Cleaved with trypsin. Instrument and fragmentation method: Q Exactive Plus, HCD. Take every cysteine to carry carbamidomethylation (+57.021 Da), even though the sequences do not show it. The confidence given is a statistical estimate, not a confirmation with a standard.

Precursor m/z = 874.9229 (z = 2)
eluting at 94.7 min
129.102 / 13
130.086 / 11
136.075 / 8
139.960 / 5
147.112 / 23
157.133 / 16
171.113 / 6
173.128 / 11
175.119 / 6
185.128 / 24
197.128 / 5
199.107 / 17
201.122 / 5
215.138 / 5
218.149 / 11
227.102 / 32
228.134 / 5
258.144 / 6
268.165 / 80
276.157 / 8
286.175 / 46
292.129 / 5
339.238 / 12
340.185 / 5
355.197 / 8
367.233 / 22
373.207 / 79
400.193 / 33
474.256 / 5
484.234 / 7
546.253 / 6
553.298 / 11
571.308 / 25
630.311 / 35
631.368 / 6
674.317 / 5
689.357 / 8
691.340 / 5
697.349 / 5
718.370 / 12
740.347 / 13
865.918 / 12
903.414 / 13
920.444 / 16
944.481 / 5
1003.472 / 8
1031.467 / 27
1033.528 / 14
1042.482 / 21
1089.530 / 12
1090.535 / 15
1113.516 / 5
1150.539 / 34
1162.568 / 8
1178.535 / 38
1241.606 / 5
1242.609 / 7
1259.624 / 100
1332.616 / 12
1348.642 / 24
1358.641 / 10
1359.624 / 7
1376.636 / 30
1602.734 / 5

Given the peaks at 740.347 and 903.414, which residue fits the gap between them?
Gap: 163.067 | Match: tyrosine (Y) | Residue mass: 163.063

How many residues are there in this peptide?
Length: 15 residues.

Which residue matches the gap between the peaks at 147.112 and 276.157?
Difference 129.045, in line with glutamate (E) (residue mass 129.043).

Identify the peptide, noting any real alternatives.
ARGDGPWYQFPTPEK
How sure: 99%

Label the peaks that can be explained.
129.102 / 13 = y1-H2O
130.086 / 11 = y1-NH3
136.075 / 8 = Y immonium
139.960 / 5 = unknown
147.112 / 23 = y1
157.133 / 16 = unknown
171.113 / 6 = unknown
173.128 / 11 = unknown
175.119 / 6 = unknown
185.128 / 24 = unknown
197.128 / 5 = unknown
199.107 / 17 = unknown
201.122 / 5 = unknown
215.138 / 5 = unknown
218.149 / 11 = unknown
227.102 / 32 = unknown
228.134 / 5 = unknown
258.144 / 6 = y2-H2O
268.165 / 80 = unknown
276.157 / 8 = y2
286.175 / 46 = unknown
292.129 / 5 = unknown
339.238 / 12 = unknown
340.185 / 5 = unknown
355.197 / 8 = y3-H2O
367.233 / 22 = unknown
373.207 / 79 = y3
400.193 / 33 = b4
474.256 / 5 = y4
484.234 / 7 = unknown
546.253 / 6 = unknown
553.298 / 11 = y5-H2O
571.308 / 25 = y5
630.311 / 35 = unknown
631.368 / 6 = unknown
674.317 / 5 = unknown
689.357 / 8 = unknown
691.340 / 5 = unknown
697.349 / 5 = unknown
718.370 / 12 = y6
740.347 / 13 = b7
865.918 / 12 = precursor-H2O^2+
903.414 / 13 = b8
920.444 / 16 = unknown
944.481 / 5 = unknown
1003.472 / 8 = a9
1031.467 / 27 = b9
1033.528 / 14 = unknown
1042.482 / 21 = unknown
1089.530 / 12 = unknown
1090.535 / 15 = unknown
1113.516 / 5 = unknown
1150.539 / 34 = a10
1162.568 / 8 = unknown
1178.535 / 38 = b10
1241.606 / 5 = unknown
1242.609 / 7 = unknown
1259.624 / 100 = unknown
1332.616 / 12 = y11-NH3
1348.642 / 24 = a12
1358.641 / 10 = unknown
1359.624 / 7 = unknown
1376.636 / 30 = b12
1602.734 / 5 = b14

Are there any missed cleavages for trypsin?
1; cleavage was missed after R2.

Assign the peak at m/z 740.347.
m/z 740.347 is b7: the first 7 residues (ARGDGPW), charge 1+.

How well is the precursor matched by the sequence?
The calculated m/z comes out at 874.9232, for an error of -0.3 ppm.

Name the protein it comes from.
NADH dehydrogenase [ubiquinone] 1 beta subcomplex subunit 5, mitochondrial (Ndufb5, Q9CQH3), residues 162 to 176.